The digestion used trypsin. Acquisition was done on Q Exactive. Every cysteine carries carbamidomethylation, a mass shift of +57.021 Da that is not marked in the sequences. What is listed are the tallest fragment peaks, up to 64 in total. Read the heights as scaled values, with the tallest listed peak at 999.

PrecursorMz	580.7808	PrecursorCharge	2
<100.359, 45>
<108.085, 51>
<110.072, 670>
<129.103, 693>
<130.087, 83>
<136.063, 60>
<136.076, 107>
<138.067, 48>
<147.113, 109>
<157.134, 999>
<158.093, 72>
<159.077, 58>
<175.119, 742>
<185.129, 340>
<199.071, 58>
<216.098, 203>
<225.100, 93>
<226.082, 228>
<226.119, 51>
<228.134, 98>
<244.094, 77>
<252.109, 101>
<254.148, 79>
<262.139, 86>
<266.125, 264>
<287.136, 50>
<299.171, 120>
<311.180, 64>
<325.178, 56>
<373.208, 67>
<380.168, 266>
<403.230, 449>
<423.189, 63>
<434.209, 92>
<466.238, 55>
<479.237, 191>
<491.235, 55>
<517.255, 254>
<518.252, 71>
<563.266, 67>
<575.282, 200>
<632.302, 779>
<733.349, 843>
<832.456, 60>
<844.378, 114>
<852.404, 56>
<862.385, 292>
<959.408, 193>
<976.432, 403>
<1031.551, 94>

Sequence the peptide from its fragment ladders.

Precursor m/z 580.7808, charge 2+, neutral mass 1159.547 Da.

For the y series, read from the C-terminus and start from water plus a proton (19.018):
y1 175.119: +156.101 = R
y3 403.230: +228.111 = a gap that fits D + L/I, or E + V, or M + P (order open)
y4 518.252: +115.022 = D
y5 575.282: +57.030 = G
y6 632.302: +57.020 = G
y7 733.349: +101.047 = T
y8 862.385: +129.036 = E
y9 976.432: +114.047 = N
Taking the last y ion from MH+ leaves 184.12 = a gap that fits A + L/I (order open)

b-ion ladder, read starting at the N-terminus, from a single proton (1.007):
b2 185.129: +184.122 = a gap that fits A + L/I (order open)
b3 299.171: +114.042 = N

Sequence with mass gaps: [gap 184.122]NETGGD[gap 228.111]R.

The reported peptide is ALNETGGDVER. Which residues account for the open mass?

184.122: AL, 184.121 by calculation
228.111: VE, 228.111 by calculation
Its calculated mass is 1159.547 Da, and the precursor gives 1159.547.

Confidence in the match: very strong, 99%
Fragment assignments: a2 at 157.134, y1-NH3 at 158.093, internal-TG at 159.077, y1 at 175.119, b2 at 185.129, internal-TGG at 216.098, internal-NE-H2O at 226.082, internal-LN at 228.134, internal-NE at 244.094, y2-NH3 at 287.136, b3 at 299.171, y3 at 403.230, y8-NH3++ at 423.189, y4 at 518.252, y5 at 575.282, y6 at 632.302, y7 at 733.349, y8-H2O at 844.378, y8 at 862.385, y9-NH3 at 959.408, y9 at 976.432